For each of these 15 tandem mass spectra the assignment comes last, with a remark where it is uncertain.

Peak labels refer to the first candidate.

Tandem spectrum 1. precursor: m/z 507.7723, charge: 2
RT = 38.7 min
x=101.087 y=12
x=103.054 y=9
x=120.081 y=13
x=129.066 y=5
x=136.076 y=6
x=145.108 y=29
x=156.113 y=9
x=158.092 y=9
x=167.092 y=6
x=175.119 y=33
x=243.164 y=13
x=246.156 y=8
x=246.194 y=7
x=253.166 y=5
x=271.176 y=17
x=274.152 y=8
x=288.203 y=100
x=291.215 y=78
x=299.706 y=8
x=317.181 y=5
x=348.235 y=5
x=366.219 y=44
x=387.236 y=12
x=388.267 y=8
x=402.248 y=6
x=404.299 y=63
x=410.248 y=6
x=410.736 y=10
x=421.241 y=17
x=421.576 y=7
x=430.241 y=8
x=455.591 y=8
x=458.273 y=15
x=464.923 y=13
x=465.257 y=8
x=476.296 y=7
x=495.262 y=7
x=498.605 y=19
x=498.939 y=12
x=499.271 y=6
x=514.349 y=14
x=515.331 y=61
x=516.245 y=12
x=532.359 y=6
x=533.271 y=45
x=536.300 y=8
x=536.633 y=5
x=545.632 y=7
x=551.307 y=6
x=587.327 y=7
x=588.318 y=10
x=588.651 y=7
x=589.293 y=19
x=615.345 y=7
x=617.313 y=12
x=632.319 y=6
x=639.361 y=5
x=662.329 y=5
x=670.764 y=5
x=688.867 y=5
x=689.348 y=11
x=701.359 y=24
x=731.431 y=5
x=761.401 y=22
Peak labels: none made
Rank 1: no confident match

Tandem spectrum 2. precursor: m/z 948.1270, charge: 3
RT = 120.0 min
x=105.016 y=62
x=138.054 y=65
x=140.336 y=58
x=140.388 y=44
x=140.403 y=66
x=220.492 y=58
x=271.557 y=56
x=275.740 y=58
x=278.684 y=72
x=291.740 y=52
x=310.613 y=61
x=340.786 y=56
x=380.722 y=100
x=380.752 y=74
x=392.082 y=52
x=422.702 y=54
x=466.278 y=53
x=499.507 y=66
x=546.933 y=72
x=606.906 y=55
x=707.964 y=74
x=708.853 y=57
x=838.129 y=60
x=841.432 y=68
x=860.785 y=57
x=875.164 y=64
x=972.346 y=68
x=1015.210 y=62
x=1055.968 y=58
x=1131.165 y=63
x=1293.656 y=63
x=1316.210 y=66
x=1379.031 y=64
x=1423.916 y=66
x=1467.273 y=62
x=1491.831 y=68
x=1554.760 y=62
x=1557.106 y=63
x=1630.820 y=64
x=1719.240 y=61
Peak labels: none made
Rank 1: not identified

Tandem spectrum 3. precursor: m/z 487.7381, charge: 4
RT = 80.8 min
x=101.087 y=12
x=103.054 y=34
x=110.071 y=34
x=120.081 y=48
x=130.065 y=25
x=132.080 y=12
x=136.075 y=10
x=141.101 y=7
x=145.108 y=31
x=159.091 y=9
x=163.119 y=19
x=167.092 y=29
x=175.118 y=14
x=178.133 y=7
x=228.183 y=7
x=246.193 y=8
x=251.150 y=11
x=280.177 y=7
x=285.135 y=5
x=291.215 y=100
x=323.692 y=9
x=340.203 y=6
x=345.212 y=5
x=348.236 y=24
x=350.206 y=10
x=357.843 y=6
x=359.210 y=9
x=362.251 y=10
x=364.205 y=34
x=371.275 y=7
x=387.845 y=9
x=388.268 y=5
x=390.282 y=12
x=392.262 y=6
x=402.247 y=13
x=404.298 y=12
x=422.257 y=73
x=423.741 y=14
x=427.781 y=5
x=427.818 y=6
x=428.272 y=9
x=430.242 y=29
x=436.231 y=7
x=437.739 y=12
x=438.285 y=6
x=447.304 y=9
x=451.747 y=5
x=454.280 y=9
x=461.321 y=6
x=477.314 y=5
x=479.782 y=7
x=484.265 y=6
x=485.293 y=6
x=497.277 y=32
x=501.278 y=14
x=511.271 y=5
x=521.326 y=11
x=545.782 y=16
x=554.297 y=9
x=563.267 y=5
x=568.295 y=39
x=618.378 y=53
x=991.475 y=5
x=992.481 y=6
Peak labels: none made
Rank 1: no confident match

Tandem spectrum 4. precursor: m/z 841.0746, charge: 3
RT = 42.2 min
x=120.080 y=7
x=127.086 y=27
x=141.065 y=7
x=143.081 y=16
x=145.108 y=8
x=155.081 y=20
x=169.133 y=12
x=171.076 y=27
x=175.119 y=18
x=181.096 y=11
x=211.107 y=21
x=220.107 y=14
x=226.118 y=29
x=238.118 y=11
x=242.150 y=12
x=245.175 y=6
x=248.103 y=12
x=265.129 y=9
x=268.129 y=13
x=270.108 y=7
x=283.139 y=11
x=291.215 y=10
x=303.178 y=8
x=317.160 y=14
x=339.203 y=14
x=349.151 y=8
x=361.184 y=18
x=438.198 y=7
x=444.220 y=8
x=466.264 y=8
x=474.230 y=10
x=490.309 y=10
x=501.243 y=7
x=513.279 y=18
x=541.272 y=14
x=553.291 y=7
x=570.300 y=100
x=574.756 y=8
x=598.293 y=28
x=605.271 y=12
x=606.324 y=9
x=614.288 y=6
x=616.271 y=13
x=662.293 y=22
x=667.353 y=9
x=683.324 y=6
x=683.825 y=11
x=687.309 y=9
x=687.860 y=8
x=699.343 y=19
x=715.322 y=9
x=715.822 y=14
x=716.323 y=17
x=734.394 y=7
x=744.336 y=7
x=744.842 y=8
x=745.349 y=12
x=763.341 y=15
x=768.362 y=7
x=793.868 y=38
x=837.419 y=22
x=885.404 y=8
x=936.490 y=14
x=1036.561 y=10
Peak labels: none made
Rank 1: no peptide assigned

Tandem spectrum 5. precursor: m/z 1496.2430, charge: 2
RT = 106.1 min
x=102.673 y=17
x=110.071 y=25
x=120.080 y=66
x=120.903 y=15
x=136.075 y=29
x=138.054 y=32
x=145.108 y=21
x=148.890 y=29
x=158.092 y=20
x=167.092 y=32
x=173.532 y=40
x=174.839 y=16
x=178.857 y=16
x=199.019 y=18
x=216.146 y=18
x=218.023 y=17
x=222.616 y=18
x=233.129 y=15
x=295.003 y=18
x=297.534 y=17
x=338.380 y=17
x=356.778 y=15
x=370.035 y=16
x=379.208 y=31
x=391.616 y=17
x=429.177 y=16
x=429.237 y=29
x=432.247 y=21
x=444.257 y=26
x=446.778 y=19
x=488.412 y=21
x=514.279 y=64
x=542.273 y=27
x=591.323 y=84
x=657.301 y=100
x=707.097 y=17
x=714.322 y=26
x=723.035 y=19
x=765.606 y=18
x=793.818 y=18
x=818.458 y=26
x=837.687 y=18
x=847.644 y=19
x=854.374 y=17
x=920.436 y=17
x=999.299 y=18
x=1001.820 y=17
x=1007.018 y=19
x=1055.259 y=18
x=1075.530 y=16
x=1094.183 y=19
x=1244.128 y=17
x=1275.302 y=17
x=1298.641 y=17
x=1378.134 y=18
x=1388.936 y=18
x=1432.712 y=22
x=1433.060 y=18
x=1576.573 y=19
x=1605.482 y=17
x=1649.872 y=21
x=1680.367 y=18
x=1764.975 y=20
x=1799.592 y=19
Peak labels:
mz,ion
120.080,Imm-F
136.075,Imm-Y
145.108,whole tag
158.092,y1-17
216.146,b1
379.208,b2
514.279,a3
542.273,b3
591.323,y5
818.458,y7
Rank 1: (itraq4)-AYYNGISLFNNPVPYWEVQPATFR at M+1 (0.60)

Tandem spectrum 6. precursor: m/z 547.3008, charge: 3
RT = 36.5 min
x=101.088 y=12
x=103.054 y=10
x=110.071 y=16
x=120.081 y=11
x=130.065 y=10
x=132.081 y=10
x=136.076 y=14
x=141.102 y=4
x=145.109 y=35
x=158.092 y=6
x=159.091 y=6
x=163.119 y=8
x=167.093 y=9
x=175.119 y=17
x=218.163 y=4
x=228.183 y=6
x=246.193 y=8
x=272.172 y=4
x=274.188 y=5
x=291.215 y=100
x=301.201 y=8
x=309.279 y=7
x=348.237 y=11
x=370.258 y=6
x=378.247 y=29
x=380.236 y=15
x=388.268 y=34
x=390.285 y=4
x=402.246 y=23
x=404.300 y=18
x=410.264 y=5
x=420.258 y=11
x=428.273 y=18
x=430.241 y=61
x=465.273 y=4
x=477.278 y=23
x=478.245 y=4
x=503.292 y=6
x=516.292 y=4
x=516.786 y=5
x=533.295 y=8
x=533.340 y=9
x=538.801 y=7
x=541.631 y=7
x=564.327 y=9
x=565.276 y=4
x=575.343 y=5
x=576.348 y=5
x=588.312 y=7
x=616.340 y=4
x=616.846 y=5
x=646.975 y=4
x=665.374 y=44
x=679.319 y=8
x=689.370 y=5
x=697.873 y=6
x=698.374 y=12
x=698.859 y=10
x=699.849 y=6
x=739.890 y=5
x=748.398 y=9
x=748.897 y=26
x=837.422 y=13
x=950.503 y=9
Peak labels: none made
Rank 1: unidentified

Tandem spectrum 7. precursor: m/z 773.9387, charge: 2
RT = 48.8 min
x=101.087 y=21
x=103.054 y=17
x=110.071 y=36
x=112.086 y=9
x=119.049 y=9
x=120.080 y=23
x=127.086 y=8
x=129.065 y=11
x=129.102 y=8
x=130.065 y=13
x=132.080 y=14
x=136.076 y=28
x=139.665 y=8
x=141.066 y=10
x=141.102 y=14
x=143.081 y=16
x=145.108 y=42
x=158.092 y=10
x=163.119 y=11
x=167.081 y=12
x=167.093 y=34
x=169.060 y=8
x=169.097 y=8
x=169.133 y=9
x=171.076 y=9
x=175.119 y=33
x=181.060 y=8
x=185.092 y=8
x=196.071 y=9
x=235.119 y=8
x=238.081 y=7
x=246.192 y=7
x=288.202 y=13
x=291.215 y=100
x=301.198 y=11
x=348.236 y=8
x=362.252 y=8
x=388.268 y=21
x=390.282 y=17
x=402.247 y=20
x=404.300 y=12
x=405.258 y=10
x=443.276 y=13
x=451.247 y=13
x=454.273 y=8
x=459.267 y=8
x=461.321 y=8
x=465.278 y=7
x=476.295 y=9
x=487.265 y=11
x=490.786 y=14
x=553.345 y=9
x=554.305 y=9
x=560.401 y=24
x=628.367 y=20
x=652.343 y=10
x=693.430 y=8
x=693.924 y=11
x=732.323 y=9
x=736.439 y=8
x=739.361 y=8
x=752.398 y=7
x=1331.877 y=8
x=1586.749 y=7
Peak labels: none made
Rank 1: not identified

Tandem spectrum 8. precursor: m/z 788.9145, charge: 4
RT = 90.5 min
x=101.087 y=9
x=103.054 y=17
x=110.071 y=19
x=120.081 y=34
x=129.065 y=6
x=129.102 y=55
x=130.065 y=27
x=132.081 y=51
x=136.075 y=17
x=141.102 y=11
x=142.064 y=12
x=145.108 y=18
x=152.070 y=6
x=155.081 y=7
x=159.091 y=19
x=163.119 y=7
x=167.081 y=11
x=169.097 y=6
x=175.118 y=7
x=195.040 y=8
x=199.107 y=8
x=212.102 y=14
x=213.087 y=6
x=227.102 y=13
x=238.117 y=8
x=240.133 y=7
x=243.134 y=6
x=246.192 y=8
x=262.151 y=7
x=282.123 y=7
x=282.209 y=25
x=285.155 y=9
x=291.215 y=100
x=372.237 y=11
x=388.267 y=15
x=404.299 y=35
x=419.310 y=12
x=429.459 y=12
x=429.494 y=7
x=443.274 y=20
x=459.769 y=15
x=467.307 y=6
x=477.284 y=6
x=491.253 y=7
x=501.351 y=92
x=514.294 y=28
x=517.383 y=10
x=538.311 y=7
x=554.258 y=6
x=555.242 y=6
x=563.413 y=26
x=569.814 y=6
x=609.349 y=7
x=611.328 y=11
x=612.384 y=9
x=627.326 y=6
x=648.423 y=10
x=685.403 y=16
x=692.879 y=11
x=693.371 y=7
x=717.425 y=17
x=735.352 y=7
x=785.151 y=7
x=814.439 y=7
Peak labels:
mz,ion
136.075,Imm-Y
145.108,whole tag
159.091,Imm-W
291.215,y1
404.299,y2
459.769,b5^2
501.351,y3
554.258,int PNNID
569.814,b7^2
611.328,b8-18^2
612.384,y4-18
717.425,y5
Rank 1: (itraq4)-K(itraq4)LMEQYGTPNNIDIWMGGVSEPLK(itraq4) (0.85)
Calculated monoisotopic mass: 3151.6411 Da
Matched intensity: 34%
Backbone bonds with an ion: 6 of 23
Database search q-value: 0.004

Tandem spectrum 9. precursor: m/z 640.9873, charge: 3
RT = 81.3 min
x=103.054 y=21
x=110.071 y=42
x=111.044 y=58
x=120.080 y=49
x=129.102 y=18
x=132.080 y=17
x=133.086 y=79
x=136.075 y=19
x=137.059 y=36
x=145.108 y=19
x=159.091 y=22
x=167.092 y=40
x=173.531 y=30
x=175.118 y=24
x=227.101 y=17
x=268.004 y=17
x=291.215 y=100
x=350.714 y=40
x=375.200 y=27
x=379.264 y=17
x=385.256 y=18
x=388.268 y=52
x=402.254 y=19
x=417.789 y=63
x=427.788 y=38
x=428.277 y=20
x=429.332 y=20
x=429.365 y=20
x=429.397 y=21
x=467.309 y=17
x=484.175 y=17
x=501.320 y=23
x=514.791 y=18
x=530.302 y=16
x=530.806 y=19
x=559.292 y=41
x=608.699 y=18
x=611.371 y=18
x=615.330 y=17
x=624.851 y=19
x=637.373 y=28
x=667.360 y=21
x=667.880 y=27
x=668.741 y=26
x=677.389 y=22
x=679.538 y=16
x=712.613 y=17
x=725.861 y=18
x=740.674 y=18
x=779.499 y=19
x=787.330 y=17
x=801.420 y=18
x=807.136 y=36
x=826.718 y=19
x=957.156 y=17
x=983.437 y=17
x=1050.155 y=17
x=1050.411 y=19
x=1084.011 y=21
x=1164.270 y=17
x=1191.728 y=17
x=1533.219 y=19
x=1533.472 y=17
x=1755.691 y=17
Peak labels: none made
Rank 1: unassigned

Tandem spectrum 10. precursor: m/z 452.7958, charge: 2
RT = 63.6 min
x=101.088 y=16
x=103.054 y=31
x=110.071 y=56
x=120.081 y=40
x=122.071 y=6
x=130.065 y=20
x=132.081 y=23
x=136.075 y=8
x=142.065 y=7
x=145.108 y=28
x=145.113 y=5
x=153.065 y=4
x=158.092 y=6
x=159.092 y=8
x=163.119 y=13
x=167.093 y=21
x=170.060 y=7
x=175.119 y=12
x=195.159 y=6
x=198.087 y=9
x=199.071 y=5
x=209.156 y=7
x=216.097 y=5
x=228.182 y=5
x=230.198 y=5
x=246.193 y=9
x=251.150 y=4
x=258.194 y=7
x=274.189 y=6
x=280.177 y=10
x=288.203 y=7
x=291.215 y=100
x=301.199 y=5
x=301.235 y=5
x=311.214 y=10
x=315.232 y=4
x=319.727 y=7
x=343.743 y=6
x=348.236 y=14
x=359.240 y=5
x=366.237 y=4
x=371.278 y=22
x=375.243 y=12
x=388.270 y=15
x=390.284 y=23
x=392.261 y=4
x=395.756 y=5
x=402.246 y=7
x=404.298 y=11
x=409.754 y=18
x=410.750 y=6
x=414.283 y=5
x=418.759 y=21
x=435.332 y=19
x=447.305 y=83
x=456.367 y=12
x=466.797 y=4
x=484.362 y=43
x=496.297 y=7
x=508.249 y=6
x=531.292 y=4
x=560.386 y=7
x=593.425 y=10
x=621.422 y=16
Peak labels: none made
Rank 1: unknown

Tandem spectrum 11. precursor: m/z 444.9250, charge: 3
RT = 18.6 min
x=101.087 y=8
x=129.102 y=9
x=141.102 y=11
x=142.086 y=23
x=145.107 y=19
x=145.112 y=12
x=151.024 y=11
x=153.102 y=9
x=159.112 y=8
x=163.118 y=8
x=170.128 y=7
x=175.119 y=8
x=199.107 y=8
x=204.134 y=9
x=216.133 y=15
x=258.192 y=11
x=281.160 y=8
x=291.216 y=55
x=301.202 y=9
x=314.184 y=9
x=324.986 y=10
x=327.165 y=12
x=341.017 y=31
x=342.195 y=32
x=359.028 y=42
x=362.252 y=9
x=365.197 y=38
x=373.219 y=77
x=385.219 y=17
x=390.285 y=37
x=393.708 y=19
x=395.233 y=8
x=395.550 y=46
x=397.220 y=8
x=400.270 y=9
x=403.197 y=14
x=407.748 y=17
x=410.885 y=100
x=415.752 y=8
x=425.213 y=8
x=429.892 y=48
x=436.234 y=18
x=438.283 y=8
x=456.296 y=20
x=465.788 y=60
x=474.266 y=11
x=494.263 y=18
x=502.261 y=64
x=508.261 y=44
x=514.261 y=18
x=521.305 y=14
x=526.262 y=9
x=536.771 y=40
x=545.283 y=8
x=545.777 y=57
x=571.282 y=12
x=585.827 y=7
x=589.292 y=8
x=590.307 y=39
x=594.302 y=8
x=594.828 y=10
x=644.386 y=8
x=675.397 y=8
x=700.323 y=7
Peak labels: none made
Rank 1: none found

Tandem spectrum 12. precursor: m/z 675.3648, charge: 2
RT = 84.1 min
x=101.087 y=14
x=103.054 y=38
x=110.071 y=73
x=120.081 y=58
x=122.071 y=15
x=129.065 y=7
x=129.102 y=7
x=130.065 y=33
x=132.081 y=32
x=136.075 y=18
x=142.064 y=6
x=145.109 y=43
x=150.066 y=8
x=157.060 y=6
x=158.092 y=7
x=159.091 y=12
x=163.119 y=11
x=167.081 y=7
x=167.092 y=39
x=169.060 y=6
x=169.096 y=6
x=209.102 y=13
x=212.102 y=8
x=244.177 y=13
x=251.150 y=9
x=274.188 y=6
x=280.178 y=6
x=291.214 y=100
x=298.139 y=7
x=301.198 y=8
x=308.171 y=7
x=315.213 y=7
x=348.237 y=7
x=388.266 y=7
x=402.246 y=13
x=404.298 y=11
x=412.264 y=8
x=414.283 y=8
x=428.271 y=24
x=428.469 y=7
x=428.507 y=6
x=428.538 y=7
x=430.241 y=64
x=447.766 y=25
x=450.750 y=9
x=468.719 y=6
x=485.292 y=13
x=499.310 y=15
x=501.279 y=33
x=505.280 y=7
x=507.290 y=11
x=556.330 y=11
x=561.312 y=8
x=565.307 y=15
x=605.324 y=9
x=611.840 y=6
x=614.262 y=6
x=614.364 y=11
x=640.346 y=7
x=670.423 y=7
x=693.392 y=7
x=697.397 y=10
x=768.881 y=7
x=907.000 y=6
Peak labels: none made
Rank 1: none found

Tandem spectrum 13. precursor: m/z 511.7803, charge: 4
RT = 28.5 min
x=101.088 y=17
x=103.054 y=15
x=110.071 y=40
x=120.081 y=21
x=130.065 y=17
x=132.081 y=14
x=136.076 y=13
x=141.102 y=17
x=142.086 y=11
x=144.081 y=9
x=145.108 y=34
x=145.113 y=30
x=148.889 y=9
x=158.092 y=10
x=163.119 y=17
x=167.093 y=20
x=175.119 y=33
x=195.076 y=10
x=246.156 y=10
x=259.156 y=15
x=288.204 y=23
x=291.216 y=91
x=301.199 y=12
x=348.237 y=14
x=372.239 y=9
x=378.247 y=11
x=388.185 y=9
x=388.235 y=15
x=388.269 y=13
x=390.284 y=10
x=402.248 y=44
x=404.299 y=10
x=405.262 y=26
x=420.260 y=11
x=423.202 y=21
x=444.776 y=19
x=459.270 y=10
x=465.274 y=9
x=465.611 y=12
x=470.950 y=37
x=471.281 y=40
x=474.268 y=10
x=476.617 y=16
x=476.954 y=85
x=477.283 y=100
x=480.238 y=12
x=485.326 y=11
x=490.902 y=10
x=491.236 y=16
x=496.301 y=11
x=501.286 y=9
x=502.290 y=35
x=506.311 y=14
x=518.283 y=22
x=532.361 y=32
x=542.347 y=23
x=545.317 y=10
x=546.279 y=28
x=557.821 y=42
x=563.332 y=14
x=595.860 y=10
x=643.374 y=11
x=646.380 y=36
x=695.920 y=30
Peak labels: none made
Rank 1: unassigned

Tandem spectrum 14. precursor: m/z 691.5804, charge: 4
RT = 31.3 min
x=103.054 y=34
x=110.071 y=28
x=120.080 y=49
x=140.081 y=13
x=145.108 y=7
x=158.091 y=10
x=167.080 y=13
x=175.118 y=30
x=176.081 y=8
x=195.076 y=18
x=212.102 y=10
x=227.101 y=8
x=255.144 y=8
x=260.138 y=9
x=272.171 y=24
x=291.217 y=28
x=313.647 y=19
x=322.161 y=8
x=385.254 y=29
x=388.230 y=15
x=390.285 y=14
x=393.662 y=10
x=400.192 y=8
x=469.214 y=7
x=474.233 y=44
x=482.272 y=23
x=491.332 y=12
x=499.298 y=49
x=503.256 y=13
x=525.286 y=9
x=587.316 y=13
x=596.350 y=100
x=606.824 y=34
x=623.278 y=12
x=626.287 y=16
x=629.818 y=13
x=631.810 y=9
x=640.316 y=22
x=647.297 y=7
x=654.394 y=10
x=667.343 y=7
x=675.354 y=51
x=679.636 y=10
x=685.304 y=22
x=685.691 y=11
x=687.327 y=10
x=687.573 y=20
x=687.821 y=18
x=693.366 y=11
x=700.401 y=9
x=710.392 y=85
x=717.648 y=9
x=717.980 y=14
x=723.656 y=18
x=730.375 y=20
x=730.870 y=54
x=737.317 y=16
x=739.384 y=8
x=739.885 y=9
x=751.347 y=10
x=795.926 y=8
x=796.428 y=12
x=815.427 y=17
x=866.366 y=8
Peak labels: none made
Rank 1: not identified

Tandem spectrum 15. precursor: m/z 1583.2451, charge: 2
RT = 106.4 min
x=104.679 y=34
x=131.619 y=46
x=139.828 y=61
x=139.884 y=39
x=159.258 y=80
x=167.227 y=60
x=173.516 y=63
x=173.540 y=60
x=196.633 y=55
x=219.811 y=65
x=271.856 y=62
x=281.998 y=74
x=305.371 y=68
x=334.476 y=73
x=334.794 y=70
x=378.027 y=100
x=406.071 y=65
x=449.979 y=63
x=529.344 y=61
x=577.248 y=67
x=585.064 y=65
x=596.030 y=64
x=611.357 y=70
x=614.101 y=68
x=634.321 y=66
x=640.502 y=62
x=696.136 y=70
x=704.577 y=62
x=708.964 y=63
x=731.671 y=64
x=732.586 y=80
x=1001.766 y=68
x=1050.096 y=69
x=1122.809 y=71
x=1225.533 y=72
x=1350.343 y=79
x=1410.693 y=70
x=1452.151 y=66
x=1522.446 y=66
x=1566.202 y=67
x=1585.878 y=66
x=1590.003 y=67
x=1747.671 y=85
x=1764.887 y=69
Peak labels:
mz,ion
1764.887,b15
Rank 1: (itraq4)-AVERSSLMGC(cam)SIEVTSDSELESM(ox)TDK(itraq4) (0.35) / (itraq4)-AVERSSLM(ox)GC(cam)SIEVTSDSELESMTDK(itraq4) (0.20)
Localization is not certain.

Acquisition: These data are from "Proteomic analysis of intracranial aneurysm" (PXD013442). Taxonomy: Homo sapiens. Pooled tissue disrupted in liquid nitrogen, lysed in 0.5% SDS/100 mM TEAB, BCA assay; serum pooled and depleted with MARS-14 column; iTRAQ labelling; LC-MS/MS on LTQ Orbitrap. Experimental condition: material: brain vessel tissue; groups in itraq mix: control and three intracranial aneurysm subgroups (pooled). enzyme=trypsin. Acquisition details: instrument LTQ Orbitrap, fragmentation HCD.